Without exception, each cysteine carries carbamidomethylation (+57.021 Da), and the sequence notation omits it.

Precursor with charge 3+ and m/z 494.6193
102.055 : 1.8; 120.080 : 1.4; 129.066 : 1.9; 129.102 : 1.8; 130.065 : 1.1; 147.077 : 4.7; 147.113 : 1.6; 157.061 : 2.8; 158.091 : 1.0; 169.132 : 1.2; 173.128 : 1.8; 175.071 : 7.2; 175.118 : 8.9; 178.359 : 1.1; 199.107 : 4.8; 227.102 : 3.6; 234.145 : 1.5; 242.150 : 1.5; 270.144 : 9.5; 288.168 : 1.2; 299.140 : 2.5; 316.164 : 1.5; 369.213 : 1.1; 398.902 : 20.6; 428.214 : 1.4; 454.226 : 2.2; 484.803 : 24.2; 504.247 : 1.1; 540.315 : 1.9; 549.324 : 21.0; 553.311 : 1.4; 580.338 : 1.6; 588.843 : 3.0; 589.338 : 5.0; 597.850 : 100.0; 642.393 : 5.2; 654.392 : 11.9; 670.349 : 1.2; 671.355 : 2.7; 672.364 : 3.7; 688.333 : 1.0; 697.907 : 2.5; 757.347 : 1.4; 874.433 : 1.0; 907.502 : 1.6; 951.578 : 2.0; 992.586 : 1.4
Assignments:
y1: 175.118
y6: 642.393
y9++: 484.803
y10++: 549.324
y11++: 597.850
y11+++: 398.902
y12++: 654.392
y13++: 697.907
b2: 175.071
y1-NH3: 158.091
y9-NH3: 951.578
y10-H2O++: 540.315
y11-H2O++: 588.843
y11-NH3++: 589.338
b2-H2O: 157.061
b3-H2O: 270.144
a2: 147.077
internal PE-CO: 199.107
internal PE: 227.102
internal PEGIR: 553.311
E immonium: 102.055
Top candidate: SSLPEGIRPGTVLR (99%)
Chemical formula: C64H112N20O20
Calculated mass: 1480.8362 Da
Bonds covered: 7 of 13
Protein: Galectin-7 (LGALS7, P47929)
Taxon: Homo sapiens
Stretches of unproven order: G6-R8, P9-L13

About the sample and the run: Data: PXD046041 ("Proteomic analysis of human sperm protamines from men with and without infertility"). Species of origin: Homo sapiens. The study assesses protamine isoforms and post-translational modifications in human sperm to find how they differ in infertile men with reduced sperm motility or low sperm count. Sperm from fertile normozoospermic men, infertile asthenozoospermic men and infertile oligoasthenoteratozoospermic men were analysed by top-down and bottom-up LC-MS. These bottom-up runs digest gel-isolated protamine bands with trypsin, chymotrypsin or elastase. Experimental condition: material: sperm; extract: acid-extracted protamines, gel bands of protamine 1 and 2. The protease used was trypsin. MS instrument: Orbitrap Fusion Lumos.